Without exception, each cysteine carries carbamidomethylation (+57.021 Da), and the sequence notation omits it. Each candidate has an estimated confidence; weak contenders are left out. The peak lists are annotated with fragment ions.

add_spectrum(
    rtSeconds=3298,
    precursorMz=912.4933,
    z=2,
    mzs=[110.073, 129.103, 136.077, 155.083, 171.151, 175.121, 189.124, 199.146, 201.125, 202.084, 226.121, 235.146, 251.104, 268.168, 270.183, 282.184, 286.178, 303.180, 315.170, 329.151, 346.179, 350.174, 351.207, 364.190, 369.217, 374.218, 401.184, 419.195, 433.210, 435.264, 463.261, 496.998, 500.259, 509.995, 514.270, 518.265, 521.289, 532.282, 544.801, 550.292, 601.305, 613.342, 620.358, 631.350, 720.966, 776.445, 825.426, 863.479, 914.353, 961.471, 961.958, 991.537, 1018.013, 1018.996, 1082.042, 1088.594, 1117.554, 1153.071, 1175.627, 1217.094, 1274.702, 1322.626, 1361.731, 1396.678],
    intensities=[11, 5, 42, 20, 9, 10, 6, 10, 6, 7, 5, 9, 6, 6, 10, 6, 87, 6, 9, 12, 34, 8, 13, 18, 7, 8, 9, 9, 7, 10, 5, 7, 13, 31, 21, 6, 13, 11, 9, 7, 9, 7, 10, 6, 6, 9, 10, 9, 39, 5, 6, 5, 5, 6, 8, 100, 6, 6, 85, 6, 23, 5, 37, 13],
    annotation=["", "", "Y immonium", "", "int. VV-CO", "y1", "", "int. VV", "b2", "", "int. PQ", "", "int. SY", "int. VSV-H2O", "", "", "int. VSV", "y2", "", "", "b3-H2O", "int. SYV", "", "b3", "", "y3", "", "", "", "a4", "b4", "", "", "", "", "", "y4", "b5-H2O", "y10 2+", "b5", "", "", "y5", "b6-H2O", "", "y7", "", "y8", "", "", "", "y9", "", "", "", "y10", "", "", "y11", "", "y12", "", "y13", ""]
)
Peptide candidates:
* LSYVSVSPQSGVVFAQR - 99%
Chemical formula: C82H130N22O25
Matched intensity: 63%
Bond coverage: 14 of 16
Protein match: Protocadherin gamma-B1 (PCDHGB1, Q9Y5G3)
Protein positions: 498-514
Measured neutral mass: 1822.972 Da

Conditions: This sample is of Homo sapiens origin. Dissociation method: HCD.